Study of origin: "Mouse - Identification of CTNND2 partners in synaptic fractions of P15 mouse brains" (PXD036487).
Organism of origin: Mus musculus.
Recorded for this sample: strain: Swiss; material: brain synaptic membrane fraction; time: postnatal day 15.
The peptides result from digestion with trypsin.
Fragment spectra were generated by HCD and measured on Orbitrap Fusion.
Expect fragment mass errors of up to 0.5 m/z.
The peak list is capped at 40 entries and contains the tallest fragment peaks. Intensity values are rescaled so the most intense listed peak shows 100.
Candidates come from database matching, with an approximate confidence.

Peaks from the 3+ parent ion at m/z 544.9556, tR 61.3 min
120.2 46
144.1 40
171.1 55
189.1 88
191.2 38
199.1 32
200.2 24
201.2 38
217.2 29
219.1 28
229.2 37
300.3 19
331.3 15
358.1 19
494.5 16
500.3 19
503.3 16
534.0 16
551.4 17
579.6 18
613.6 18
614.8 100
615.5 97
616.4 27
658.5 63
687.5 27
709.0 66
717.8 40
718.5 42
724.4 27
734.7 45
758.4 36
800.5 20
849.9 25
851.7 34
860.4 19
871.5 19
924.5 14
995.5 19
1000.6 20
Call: DTTSPMELAALEKVK (99%)
Modified residues: none
Elemental formula: C70H121N17O25S
Theoretical neutral mass: 1631.8440 Da
Bond coverage: 8 of 14
Protein: Phosphofurin acidic cluster sorting protein 1 (Pacs1, Q8K212)
Position in protein: 425-439
Organism: Mus musculus
Order not fixed by the main ion series: D1-T2, P5-M6, A10-L11, E12-K15
Peak labels: y4 at 503.3; y6 at 687.5; y7 at 758.4; y8 at 871.5; y9 at 1000.6; y11++ at 614.8; y12++ at 658.5; y13++ at 709.0; b2 at 217.2; b2-H2O at 199.1; b10-H2O++ at 500.3; a2 at 189.1